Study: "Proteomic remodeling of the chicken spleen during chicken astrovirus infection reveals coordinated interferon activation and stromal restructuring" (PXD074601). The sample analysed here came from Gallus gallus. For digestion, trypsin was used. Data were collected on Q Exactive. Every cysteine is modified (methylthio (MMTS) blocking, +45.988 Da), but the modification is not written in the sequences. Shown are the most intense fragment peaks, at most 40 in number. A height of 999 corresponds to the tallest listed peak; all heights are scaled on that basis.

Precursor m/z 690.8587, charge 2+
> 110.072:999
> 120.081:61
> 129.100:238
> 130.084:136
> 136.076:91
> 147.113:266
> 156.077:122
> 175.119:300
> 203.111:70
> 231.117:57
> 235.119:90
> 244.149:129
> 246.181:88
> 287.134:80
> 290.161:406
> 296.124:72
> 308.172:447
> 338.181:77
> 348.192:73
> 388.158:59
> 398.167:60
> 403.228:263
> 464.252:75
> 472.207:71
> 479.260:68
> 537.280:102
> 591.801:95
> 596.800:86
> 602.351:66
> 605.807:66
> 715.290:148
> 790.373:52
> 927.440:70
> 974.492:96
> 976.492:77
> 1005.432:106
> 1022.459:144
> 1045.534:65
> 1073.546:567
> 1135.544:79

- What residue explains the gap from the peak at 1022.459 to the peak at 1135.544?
  Subtraction gives 113.085, which matches the residue mass of leucine or isoleucine (L/I) (113.084).

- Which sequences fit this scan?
  1. GLHPGTTDQDLVK: 99%

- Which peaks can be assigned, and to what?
  110.07: H immonium; 130.08: y1-NH3; 147.11: y1; 235.12: int HP; 246.18: y2; 290.16: b3-H2O; 308.17: b3; 472.21: int DQDL; 537.28: y10++; 596.80: y11-H2O++; 602.35: y5; 605.81: y11++; 976.49: y9; 1005.43: b10-NH3; 1022.46: b10; 1073.55: y10; 1135.54: b11

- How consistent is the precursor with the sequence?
  The calculated value is m/z 690.8595, and the resulting error is -1.2 ppm.

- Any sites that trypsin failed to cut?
  None were missed.

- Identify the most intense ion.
  The m/z 110.072 peak is H immonium, meaning the immonium ion of histidine.